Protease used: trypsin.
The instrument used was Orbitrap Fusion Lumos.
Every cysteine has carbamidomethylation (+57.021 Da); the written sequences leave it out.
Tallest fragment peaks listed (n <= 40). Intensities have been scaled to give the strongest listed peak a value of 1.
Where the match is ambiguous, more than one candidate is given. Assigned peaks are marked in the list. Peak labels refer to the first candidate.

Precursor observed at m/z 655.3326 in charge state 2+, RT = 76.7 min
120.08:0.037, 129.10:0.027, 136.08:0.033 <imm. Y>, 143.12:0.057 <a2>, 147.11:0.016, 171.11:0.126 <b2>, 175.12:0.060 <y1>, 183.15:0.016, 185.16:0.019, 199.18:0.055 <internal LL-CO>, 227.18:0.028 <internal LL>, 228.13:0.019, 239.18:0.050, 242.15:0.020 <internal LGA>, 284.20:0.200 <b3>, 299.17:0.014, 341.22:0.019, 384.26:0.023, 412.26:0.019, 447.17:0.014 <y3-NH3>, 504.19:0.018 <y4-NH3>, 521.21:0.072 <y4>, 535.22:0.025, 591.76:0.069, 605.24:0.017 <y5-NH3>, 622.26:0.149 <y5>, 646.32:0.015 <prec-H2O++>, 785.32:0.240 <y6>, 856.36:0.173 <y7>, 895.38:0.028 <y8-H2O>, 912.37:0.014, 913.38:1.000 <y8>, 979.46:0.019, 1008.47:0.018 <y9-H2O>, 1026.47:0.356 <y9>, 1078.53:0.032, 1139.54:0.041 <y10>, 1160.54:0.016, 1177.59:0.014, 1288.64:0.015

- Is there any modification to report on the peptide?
  Nope.

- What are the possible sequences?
  GLLLGAYTGCER (almost certain)

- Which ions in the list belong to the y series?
  y1, y4, y5, y6, y7, y8, y9 and y10.

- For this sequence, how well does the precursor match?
  The calculated m/z is 655.3321, so the error is +0.8 ppm.